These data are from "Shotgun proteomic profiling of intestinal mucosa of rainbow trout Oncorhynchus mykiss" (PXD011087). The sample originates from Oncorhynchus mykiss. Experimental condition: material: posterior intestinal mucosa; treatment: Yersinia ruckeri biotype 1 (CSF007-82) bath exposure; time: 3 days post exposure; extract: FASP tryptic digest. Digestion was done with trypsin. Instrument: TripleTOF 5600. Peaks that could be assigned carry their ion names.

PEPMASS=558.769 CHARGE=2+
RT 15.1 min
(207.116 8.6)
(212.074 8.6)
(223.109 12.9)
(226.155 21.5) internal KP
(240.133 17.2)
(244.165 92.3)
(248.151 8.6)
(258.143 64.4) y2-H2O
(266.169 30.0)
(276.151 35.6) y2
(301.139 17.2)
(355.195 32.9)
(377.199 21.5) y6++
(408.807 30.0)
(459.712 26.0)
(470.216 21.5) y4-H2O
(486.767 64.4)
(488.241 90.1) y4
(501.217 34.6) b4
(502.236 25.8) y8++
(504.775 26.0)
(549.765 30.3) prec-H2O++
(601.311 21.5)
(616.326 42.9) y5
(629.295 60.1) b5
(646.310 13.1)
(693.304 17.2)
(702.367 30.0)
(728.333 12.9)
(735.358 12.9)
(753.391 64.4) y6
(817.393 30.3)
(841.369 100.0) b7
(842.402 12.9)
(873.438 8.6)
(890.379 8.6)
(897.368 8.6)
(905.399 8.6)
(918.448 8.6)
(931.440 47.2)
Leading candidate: [Acetyl]-ASYHKPDEK
Assignment confidence: high
Elemental formula: C49H73N13O17
Explained intensity: 50%
Bond coverage: 5 of 8
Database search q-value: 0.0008
Observed mass: 1115.523 Da